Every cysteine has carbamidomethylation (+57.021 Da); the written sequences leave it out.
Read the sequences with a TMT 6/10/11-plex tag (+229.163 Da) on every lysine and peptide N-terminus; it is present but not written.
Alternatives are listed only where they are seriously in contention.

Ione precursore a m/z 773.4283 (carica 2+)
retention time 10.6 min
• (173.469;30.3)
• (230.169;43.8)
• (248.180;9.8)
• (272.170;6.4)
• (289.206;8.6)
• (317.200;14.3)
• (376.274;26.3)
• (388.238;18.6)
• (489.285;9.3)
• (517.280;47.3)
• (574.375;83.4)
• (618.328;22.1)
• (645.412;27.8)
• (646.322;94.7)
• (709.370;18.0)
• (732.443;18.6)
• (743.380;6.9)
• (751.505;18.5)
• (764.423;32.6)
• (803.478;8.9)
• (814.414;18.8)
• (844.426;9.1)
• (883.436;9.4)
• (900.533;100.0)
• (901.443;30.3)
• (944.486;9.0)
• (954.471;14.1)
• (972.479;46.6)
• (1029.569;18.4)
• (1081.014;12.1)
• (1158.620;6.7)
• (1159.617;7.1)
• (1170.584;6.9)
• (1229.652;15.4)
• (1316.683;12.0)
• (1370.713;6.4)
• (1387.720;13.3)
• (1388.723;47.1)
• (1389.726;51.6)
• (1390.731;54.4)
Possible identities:
1. SAEEPASAPTK (prob. 99%)
Modifications: only the fixed ones
Chemical formula: C61[13C]8H114N14[15N]2O23
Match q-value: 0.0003
Taxon: Chaetomium thermophilum
Observed mass: 1544.842 Da
Residues the ladder does not order: P9-T10
Identified fragments: {"900.533": "y7", "646.322": "b4", "574.375": "y3", "517.280": "b3", "972.479": "b8", "230.169": "tag ion", "764.423": "precursor-H2O 2+", "901.443": "b7", "645.412": "y4", "376.274": "y1", "618.328": "a4", "814.414": "b6", "388.238": "b2", "732.443": "y5", "1029.569": "y8", "1229.652": "y10", "317.200": "b1", "954.471": "b8-H2O", "883.436": "b7-H2O", "489.285": "a3", "944.486": "a8", "803.478": "y6", "289.206": "a1", "1159.617": "y9 isotope", "743.380": "b5", "1170.584": "b10", "1158.620": "y9"}

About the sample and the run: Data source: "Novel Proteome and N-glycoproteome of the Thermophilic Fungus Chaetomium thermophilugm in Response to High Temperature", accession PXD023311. The biological source of the sample is Thermochaetoides thermophila. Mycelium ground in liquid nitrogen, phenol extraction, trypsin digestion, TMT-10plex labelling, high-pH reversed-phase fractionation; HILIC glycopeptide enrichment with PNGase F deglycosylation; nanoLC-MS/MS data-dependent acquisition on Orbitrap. Sample details: strain: CGMCC 3.17990; material: mycelium; medium: CCM medium; time: 3 days growth; temperature: 30, 50 and 55 °C mixed in one TMT set; fraction: 6. enzyme=trypsin. Instrument used: Q Exactive Plus. Fragmentation used: HCD.